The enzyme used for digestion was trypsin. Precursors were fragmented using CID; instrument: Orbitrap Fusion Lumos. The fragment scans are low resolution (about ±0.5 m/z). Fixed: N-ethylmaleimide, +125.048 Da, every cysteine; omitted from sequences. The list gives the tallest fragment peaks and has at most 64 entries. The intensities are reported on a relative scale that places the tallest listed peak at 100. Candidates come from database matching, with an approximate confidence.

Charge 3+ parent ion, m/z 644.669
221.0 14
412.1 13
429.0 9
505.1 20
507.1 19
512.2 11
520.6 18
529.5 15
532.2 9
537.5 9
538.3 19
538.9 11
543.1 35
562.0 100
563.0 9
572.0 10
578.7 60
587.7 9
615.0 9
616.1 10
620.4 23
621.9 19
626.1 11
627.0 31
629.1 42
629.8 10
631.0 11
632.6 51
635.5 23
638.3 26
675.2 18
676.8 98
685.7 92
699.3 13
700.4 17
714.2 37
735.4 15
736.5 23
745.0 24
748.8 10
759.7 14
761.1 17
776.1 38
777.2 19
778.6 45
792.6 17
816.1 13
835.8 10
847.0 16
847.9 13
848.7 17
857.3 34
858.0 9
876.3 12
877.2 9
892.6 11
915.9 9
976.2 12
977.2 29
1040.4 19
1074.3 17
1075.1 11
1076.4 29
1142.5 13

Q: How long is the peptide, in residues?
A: Number of residues: 18.

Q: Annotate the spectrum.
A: 505.1 is y(4); 562.0 is y(5); 675.2 is y(6); 776.1 is y(7); 1074.3 is y(11); 537.5 is y(11)++; 543.1 is b(10)++; 578.7 is b(11)++; 629.1 is b(12)++; 685.7 is b(13)++; 714.2 is b(14)++; 778.6 is b(15)++; 835.8 is b(16)++; 676.8 is y(13)++ or b(13)-H2O++; 563.0 is y(5) isotope; 777.2 is y(7) isotope; 1075.1 is y(11) isotope

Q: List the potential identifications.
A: VRPDIYNGGLATIGENSR
Conf.: confident

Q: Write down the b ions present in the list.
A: b10, b11, b12, b13, b14, b15 and b16.

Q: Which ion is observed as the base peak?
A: m/z: 562.0 | Ion: y(5) | Description: the last 5 residues (GENSR), charge 1+

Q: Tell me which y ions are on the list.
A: y4, y5, y6, y7 and y11.

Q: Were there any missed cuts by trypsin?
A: No, none.